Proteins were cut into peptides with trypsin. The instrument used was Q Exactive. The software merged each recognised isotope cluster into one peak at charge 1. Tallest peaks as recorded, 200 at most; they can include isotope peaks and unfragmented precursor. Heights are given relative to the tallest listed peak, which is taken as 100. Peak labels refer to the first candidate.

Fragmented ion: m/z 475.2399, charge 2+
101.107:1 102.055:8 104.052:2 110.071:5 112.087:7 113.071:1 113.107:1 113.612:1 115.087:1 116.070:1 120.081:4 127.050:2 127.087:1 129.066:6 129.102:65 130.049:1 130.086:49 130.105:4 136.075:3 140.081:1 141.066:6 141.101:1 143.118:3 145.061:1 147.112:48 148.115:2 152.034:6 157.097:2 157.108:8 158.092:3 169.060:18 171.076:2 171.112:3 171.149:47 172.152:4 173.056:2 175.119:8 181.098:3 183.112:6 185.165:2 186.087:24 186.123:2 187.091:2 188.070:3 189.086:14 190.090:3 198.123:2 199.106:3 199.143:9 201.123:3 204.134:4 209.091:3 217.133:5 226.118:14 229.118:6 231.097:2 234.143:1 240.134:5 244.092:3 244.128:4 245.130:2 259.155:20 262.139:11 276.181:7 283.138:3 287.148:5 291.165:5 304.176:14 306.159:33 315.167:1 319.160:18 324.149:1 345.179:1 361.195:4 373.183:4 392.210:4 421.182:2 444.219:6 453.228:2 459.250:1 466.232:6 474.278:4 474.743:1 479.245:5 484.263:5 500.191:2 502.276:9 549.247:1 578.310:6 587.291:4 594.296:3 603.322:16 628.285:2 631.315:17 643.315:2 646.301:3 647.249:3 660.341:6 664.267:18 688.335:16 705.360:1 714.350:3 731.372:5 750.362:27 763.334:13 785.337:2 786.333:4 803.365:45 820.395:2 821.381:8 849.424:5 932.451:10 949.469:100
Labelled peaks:
K immonium: 101.107
E immonium: 102.055
R-NH3 immonium: 112.087
F immonium: 120.081
y1-H2O: 129.102
y1-NH3: 130.086
y1-H2O M+1: 130.105
y1: 147.112
y1 M+1: 148.115
y2-H2O: 244.128
y2-H2O M+1: 245.130
y2: 262.139
a2: 276.181
b2-NH3: 287.148
b2: 304.176
y3: 319.160
precursor-H2O(2+): 466.232
a4: 474.278
b4-H2O: 484.263
b4: 502.276
y5: 549.247
a5: 603.322
y6-H2O: 628.285
b5: 631.315
y6: 646.301
a6: 660.341
b6: 688.335
b7-NH3: 786.333
b7: 803.365
precursor: 949.469
Proposed peptide: RFPTEGDK
Est. probability: 99%
Mass error: -1.3 ppm
Share of listed intensity explained: 51%
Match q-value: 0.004
Order not shown by the fragments: R1-F2